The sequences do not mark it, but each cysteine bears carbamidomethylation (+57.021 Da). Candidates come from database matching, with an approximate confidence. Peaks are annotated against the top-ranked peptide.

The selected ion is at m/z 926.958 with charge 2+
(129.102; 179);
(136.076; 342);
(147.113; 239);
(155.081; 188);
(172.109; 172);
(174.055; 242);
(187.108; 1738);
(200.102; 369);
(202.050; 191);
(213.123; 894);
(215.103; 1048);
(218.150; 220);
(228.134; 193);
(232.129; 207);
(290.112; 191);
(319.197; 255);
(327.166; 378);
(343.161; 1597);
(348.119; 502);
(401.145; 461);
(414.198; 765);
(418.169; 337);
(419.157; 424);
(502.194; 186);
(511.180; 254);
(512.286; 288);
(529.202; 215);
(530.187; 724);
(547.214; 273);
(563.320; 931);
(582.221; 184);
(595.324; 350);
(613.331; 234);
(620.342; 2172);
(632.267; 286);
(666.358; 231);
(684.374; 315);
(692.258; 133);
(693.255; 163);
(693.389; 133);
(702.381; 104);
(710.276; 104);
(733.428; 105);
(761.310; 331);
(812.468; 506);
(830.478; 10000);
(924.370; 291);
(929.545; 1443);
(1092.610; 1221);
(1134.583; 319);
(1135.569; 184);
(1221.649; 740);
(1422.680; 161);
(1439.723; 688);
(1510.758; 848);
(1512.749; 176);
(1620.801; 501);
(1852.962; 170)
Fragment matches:
830.478 y8+
620.342 y6+
187.108 a2+
343.161 b3+
929.545 y9+
1092.610 y10+
215.103 b2+
563.320 y5+
1510.758 y13+
414.198 b4+
1221.649 y11+
1439.723 y12+
812.468 y8-H2O+
348.119 int(W(diox)E)
1620.801 y14-H2O+
401.145 int(AW(diox)E-H2O)
419.157 int(AW(diox)E)
200.102 int(QA)
136.076 immonium Y
418.169 int(QAW(diox))
761.310 b6+
924.370 b7+
512.286 int(PLGPF)
632.267 b5+
547.214 int(QAW(diox)E)
319.197 y3+
511.180 int(W(diox)EY)
147.113 y1+
613.331 int(PLGPFT)
218.150 y2+
228.134 int(VQ)
290.112 int(AW(diox))
155.081 int(GP)
582.221 int(AW(diox)EY)
129.102 y1-H2O+
172.109 int(QA-CO)
733.428 y7+
Candidates:
1. DVQAW(diox)EYVPLGPFTAK	very likely
Calculated monoisotopic mass: 1851.9043 Da
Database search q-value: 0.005
Neutral mass: 1851.901 Da
Residues whose order the peaks leave open: D1-V2, P12-F13

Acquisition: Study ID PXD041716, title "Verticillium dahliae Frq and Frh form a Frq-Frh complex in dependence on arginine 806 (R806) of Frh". Species sampled: Verticillium dahliae JR2. Sample conditions: strain: JR2; material: mycelium; medium: simulated xylem medium; time: 2 days; extract: GFP pull-down eluate. Proteins were cut into peptides with trypsin. Instrument used: Q Exactive HF. The software merged each recognised isotope cluster into one peak at charge 1.